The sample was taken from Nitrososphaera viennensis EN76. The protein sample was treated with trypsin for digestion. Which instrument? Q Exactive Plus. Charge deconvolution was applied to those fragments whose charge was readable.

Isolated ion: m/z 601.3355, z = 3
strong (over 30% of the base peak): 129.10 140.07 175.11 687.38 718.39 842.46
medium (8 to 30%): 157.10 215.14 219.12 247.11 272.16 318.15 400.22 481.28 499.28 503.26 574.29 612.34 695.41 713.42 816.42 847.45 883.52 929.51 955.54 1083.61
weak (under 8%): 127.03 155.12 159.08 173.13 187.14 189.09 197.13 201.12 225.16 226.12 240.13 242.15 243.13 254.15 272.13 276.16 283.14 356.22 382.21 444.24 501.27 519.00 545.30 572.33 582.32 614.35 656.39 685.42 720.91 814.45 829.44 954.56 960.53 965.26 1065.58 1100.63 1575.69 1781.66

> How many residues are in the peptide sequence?
Residue count: 17.

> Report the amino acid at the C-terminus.
V (valine).

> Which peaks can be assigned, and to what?
- 175.11: y2
- 276.16: y3
- 847.45: y8
- 960.53: y9
- 545.30: y10^2
- 157.10: b2
- 272.13: b3
- 400.22: b4
- 499.28: b5
- 713.42: b7
- 842.46: b8
- 955.54: b9
- 1083.61: b10
- 814.45: b15^2
- 829.44: y8-H2O
- 382.21: b4-H2O
- 481.28: b5-H2O
- 582.32: b6-H2O
- 695.41: b7-H2O
- 1065.58: b10-H2O
- 129.10: a2
- 159.08: TG internal
- 173.13: VT-CO internal
- 187.14: TI-CO internal
- 189.09: ST internal
- 197.13: TI-H2O internal
- 201.12: VT internal
- 215.14: TI internal
- 242.15: IQ internal
- 243.13: IE internal
- 444.24: DKVT internal

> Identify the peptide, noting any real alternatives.
VGDKVTIEIQKVESTGV
Estimated probability: 0.99

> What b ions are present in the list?
b2, b3, b4, b5, b7, b8, b9, b10 and b15.

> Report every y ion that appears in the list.
y2, y3, y8, y9 and y10.

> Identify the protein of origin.
Arcadin 1 domain-containing protein (NVIE_006480, A0A060HNT5), residues 91 to 107.

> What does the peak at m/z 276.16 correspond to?
The annotation at m/z 276.16 is y3, which stands for the last 3 residues (TGV), charge 1+.